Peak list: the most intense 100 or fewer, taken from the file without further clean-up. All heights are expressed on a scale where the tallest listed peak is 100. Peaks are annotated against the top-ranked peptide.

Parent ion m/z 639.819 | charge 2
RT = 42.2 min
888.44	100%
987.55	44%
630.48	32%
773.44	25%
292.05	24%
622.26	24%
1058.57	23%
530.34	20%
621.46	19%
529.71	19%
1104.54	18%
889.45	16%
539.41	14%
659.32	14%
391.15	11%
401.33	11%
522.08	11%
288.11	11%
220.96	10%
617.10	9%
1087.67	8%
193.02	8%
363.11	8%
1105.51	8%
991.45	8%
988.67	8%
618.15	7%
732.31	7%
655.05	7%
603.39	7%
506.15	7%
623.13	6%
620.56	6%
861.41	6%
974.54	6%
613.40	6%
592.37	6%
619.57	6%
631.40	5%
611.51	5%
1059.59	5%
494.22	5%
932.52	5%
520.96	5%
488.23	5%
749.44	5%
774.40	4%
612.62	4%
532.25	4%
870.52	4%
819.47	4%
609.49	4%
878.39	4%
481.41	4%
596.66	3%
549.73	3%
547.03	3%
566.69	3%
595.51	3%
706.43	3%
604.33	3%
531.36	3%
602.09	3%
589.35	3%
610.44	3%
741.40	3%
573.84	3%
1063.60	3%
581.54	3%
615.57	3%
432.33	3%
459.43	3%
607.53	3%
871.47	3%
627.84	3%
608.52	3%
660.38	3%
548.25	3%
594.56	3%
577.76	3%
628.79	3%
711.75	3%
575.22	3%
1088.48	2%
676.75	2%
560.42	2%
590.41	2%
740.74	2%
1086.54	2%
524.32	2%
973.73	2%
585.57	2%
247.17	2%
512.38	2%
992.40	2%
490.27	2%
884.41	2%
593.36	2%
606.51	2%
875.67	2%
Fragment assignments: {"888.44": "y7", "987.55": "y8", "630.48": "precursor-H2O++", "773.44": "y6", "292.05": "b3", "1058.57": "y9", "530.34": "y4", "529.71": "y9++", "1104.54": "b10", "889.45": "y7 isotope", "659.32": "y5", "391.15": "b4", "401.33": "y3", "288.11": "y2", "220.96": "b2", "193.02": "a2", "1105.51": "b10 isotope", "991.45": "b9", "988.67": "y8 isotope", "732.31": "b7-NH3", "506.15": "b5", "861.41": "b8-NH3", "1059.59": "y9 isotope", "488.23": "b5-H2O", "774.40": "y6 isotope", "870.52": "y7-H2O", "878.39": "b8", "531.36": "y4 isotope", "660.38": "y5 isotope", "1086.54": "b10-H2O", "512.38": "y4-H2O", "992.40": "b9 isotope"}
Putative peptide: GYAVDNEELIR
Match probability: 0.99
Calculated mass: 1277.6252 Da
Share of listed intensity explained: 60%
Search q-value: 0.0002
Neutral mass: 1277.623 Da
Residues the ladder does not order: G1-Y2

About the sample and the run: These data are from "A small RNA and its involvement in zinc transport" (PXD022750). Taxonomy: Haloferax volcanii. The digesting enzyme was trypsin. Data were collected with CID fragmentation on LTQ Orbitrap Velos. MS2 resolution: low (0.5 m/z tolerance).